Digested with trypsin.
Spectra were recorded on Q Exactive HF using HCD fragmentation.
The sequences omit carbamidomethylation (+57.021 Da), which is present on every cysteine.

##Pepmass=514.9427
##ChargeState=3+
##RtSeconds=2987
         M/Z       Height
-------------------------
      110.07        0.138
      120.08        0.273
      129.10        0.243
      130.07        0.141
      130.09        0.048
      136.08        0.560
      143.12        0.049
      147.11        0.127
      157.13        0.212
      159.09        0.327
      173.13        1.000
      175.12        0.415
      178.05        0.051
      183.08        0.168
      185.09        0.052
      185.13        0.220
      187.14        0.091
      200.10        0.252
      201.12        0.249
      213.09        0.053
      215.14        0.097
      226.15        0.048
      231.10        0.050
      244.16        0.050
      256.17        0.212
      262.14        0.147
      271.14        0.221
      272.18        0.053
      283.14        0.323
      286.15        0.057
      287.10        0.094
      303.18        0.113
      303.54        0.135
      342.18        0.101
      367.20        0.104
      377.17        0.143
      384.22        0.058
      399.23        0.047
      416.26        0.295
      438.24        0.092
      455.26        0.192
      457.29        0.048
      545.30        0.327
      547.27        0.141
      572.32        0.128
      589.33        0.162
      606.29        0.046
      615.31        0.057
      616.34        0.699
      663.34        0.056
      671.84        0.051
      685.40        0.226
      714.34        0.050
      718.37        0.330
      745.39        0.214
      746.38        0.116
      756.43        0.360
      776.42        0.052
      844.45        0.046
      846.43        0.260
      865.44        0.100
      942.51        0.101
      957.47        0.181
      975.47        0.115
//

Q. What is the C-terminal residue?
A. Arginine, i.e. R.

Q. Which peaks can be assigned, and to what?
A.
175.12 y1 +R
303.18 y2 +Q
416.26 y3 +L
545.30 y4 +E
616.34 y5 +A
745.39 y6 +E
846.43 y7 +T
975.47 y8 +E
200.10 b2 +AQ
271.14 b3 +A
384.22 b4 +L
455.26 b5 +A
286.15 y2-NH3
399.23 y3-NH3
957.47 y8-H2O
183.08 b2-NH3
367.20 b4-NH3
438.24 b5-NH3
256.17 int(ALA)

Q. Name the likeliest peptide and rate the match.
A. AQALAIETEAELQR (prob. 99%)

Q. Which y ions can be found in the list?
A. y1, y2, y3, y4, y5, y6, y7 and y8.

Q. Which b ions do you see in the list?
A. b2, b3, b4 and b5.